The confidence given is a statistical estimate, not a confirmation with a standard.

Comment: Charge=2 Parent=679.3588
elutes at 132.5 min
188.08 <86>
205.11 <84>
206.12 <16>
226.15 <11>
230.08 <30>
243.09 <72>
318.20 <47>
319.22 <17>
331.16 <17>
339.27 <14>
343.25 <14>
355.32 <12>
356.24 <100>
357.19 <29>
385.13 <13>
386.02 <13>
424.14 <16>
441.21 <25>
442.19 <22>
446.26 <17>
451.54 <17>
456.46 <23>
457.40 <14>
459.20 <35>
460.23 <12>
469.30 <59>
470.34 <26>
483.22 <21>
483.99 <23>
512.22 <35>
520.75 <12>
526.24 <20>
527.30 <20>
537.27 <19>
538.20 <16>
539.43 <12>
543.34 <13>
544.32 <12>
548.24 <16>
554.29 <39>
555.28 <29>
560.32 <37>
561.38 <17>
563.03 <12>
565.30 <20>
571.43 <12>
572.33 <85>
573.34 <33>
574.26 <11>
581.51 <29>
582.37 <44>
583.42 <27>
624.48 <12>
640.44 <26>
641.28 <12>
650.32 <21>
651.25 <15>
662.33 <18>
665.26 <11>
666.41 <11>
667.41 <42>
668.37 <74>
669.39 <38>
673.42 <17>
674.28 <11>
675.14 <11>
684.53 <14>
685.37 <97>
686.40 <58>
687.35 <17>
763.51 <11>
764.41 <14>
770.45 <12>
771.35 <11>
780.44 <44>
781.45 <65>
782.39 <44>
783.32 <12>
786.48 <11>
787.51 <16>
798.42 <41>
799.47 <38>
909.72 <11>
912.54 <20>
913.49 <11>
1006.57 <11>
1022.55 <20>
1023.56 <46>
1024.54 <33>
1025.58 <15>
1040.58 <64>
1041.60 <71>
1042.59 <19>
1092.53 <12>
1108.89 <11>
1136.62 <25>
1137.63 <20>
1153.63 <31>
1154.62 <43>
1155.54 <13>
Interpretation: DNTQLLINQLW
Posterior probability: 99%
Runners-up: none found
PTMs: none | Chemical formula: C61H96N16O19 | Backbone bonds with an ion: 9 of 10 | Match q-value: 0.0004 | Stretches of unproven order: D1-N2
Marked peaks: 205.11: y1, 230.08: b2, 318.20: y2, 331.16: b3, 441.21: b4-H2O, 446.26: y3, 459.20: b4, 460.23: b4 isotope, 554.29: b5-H2O, 560.32: y4, 561.38: y4 isotope, 572.33: b5, 573.34: b5 isotope, 673.42: y5, 685.37: b6, 780.44: b7-H2O, 786.48: y6, 798.42: b7, 912.54: b8, 913.49: b8 isotope, 1022.55: b9-H2O, 1040.58: b9, 1136.62: b10-NH3, 1137.63: b10-NH3 isotope, 1153.63: b10

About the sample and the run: organism=Homo sapiens. Experimental condition: strain: HEK293 Flp-In T-REx; material: centrosome-nucleus complexes; extract: streptavidin pull-down (BioID). Peptides were produced with trypsin as the protease. Setup: Orbitrap Fusion, CID. Fragment m/z values are accurate only to about 0.5.